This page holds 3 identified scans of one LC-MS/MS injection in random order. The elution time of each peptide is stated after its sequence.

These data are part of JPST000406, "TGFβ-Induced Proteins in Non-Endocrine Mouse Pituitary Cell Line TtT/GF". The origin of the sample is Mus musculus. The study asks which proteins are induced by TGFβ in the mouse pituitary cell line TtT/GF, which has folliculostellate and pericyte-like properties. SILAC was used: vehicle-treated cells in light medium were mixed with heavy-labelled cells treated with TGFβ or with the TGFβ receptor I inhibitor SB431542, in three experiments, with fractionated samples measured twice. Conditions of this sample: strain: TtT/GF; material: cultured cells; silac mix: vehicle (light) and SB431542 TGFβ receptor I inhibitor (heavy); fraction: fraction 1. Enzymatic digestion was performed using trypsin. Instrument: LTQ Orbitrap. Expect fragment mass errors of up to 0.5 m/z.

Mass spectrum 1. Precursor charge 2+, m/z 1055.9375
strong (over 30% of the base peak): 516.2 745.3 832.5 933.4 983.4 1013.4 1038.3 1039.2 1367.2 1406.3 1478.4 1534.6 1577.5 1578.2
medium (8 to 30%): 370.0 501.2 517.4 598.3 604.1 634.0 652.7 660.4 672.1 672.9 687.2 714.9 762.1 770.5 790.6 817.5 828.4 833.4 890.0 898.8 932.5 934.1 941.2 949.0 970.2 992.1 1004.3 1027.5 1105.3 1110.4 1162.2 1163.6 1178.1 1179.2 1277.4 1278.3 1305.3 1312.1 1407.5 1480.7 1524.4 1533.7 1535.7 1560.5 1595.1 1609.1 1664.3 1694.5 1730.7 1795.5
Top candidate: EGETC[+57.0215]GAEDNDTC[+57.0215]GVSLYK[+6.0201]
Posterior probability: 99%
Fragment annotation:
m/z 516.2: y4
m/z 672.1: y6 +GV
m/z 832.5: y7 +C[+57.0215]
m/z 933.4: y8 +T
m/z 1162.2: y10 +ND
m/z 1277.4: y11 +D
m/z 1406.3: y12 +E
m/z 1534.6: y14 +GA
m/z 1694.5: y15 +C[+57.0215]
m/z 634.0: b6
m/z 949.0: b9 +AED
m/z 1178.1: b11 +ND
m/z 598.3: y5-NH3
m/z 687.2: b7-H2O
m/z 1478.4: b14-H2O
m/z 1577.5: b15-H2O
m/z 1664.3: b16-H2O
m/z 1795.5: b17 or y16
m/z 833.4: y7+i
m/z 1278.3: y11+i
m/z 1535.7: y14+i
Eluted at 46.1 min

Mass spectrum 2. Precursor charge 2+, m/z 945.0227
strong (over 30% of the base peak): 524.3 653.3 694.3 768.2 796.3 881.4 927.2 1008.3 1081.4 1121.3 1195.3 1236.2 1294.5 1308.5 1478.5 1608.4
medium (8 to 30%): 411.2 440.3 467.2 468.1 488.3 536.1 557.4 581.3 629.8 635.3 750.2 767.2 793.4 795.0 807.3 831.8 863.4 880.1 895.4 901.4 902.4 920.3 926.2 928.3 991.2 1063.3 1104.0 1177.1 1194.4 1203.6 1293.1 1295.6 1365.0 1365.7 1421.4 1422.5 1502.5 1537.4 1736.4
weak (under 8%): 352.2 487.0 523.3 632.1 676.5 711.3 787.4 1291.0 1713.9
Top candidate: ILAIGLINEALDEGDAQK[+6.0201]
Posterior probability: 99%
Fragment annotation:
m/z 352.2: y3 +AQK[+6.0201]
m/z 467.2: y4 +D
m/z 524.3: y5 +G
m/z 653.3: y6 +E
m/z 768.2: y7 +D
m/z 881.4: y8 +L
m/z 1081.4: y10 +EA
m/z 1195.3: y11 +N
m/z 1308.5: y12 +I
m/z 1421.4: y13 +L
m/z 711.3: y13²⁺
m/z 1478.5: y14 +G
m/z 796.3: y15²⁺ +I
m/z 831.8: y16²⁺ +A
m/z 411.2: b4
m/z 581.3: b6 +GL
m/z 694.3: b7 +I
m/z 1008.3: b10 +NEA
m/z 1121.3: b11 +L
m/z 1365.7: b13 +DE
m/z 1422.5: b14 +G
m/z 1537.4: b15 +D
m/z 1608.4: b16 +A
m/z 1736.4: b17 +Q
m/z 750.2: y7-H2O
m/z 1063.3: y10-H2O
m/z 787.4: y15-H2O²⁺
m/z 676.5: b7-H2O
m/z 920.3: b9-NH3
Eluted at 97.2 min

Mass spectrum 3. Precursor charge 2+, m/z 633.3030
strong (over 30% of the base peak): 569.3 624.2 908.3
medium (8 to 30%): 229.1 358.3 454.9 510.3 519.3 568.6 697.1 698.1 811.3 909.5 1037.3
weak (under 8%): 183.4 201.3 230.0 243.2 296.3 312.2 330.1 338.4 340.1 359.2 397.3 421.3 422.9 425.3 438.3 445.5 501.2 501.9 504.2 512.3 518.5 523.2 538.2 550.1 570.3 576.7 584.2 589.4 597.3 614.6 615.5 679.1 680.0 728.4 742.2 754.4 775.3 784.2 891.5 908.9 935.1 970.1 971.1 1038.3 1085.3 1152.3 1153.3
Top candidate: IDEPLEGSEDR[+6.0201]
Posterior probability: 99%
Fragment annotation:
m/z 296.3: y2 +DR[+6.0201]
m/z 425.3: y3 +E
m/z 512.3: y4 +S
m/z 569.3: y5 +G
m/z 698.1: y6 +E
m/z 811.3: y7 +L
m/z 908.3: y8 +P
m/z 454.9: y8²⁺
m/z 1037.3: y9 +E
m/z 519.3: y9²⁺
m/z 229.1: b2 +ID
m/z 358.3: b3 +E
m/z 697.1: b6 +PLE
m/z 754.4: b7 +G
m/z 1085.3: b10 +SED
m/z 397.3: y7-H2O²⁺
m/z 510.3: y9-H2O²⁺
m/z 624.2: prec-H2O²⁺
m/z 359.2: b3+i
m/z 570.3: y5+i
m/z 1038.3: y9+i
Eluted at 36.5 min